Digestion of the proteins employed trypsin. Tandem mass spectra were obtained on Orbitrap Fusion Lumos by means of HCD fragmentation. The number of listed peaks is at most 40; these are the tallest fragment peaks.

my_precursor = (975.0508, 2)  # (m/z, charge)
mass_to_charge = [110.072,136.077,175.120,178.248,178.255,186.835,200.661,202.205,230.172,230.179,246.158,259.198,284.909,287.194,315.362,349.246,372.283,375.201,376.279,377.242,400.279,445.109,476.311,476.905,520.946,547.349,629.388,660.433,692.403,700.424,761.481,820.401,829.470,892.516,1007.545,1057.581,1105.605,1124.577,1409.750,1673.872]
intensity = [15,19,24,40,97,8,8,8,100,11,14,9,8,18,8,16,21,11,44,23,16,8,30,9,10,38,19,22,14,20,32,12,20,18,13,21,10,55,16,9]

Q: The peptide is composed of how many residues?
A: 14 residues.

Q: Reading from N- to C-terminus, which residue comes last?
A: K, lysine.

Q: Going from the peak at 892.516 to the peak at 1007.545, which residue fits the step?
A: Taking the difference yields 115.029, in agreement with aspartate (D), residue mass 115.027.

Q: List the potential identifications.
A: [TMT6plex]-GITQAELDSLC[Carbamidomethyl]GVK[TMT6plex], 0.99

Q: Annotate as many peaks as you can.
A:
376.28	y1
692.40	y4
892.52	y6
1007.55	y7
287.19	b1
400.28	b2
629.39	b4
700.42	b5
829.47	b6
1057.58	b8
259.20	a1
372.28	a2
230.17	intact tag

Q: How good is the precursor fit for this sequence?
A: Taking 975.0425 as the calculated m/z, the error equals +8.5 ppm.

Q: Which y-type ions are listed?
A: y1, y4, y6 and y7.